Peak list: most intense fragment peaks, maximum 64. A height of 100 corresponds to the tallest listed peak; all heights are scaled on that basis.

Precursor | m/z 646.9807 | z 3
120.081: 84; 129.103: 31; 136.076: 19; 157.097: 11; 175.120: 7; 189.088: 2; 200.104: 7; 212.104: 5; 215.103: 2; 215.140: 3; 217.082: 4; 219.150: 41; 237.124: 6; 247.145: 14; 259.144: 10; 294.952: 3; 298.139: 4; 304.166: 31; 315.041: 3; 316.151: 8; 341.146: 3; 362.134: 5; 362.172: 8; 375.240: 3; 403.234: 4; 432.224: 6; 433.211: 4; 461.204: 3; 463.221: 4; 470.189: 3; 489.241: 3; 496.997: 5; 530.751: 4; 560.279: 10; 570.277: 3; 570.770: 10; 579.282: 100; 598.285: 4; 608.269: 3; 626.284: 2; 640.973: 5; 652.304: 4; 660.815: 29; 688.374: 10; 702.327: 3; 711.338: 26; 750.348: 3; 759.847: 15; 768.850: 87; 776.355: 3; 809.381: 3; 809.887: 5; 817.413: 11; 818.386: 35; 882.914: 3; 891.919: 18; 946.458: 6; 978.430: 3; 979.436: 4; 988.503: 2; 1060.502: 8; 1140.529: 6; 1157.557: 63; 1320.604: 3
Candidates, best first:
* GVFVDTYPNEEKQQER | almost certain
Chemical formula: C84H127N23O30
Calculated mass: 1937.9119 Da
Matched intensity: 91%
Protein match: VIP36-like protein (LMAN2L, Q9H0V9)
Fragment matches: Imm-F (120.08), a2 (129.10), Imm-Y (136.08), b2 (157.10), y1 (175.12), int(DT-CO) (189.09), int(PN) (212.10), int(VD) (215.10), int(DT) (217.08), int(VF-CO) (219.15), int(VF) (247.15), int(VDT-H2O) (298.14), b3 (304.17), int(VDT) (316.15), int(PNE) (341.15), int(FVD) (362.17), a4 (375.24), b4 (403.23), y3 (432.22), int(FVDT) (463.22), int(PNEE) (470.19), y8²⁺ (530.75), y4 (560.28), y9-H2O²⁺ (570.28), y9-NH3²⁺ (570.77), y9²⁺ (579.28), int(PNEEK) (598.29), prec-H2O³⁺ (640.97), y10-NH3²⁺ (652.30), y10²⁺ (660.82), y5 (688.37), y11-H2O²⁺ (702.33), y11²⁺ (711.34), y12-H2O²⁺ (759.85), y12²⁺ (768.85), b14-H2O²⁺ (809.38), b14-H2O²⁺ isotope (809.89), y6 (817.41), b14²⁺ (818.39), b15²⁺ (882.91), y14²⁺ (891.92), y7 (946.46), y8 (1060.50), y9-NH3 (1140.53), y9 (1157.56)

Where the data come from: This sample is of Homo sapiens origin. Fragmentation type: HCD.